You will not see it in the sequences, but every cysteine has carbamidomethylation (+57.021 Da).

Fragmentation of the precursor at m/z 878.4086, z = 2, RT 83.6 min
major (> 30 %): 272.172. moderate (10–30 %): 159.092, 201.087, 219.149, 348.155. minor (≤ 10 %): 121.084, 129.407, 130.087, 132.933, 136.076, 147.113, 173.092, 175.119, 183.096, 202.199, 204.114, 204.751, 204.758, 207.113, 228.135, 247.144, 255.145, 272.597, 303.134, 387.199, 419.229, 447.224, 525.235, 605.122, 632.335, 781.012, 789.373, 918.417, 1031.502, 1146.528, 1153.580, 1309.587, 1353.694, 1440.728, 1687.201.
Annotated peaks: imm(Y) = 136.076, a2 = 173.092, y1 = 175.119, b2 = 201.087, int. FV-CO = 219.149, int. FV = 247.144, y2-NH3 = 255.145, y2 = 272.172, b3 = 348.155, y3 = 387.199, a4 = 419.229, b4 = 447.224, int. FVYD = 525.235, y7 = 789.373, y8 = 918.417, y9 = 1031.502, y10 = 1146.528, y11 = 1309.587
Possible peptides:
- AEFVYDIESSLDDPR: 99%
Modifications: none | Elemental formula: C77H114N18O29 | Monoisotopic mass: 1754.7999 Da | Precursor error: +1.6 ppm | Share of listed intensity explained: 77% | Backbone bonds with an ion: 10 of 14 | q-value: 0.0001 | Observed mass: 1754.803 Da

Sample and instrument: The protease used was trypsin. Tandem mass spectra were obtained on Q Exactive.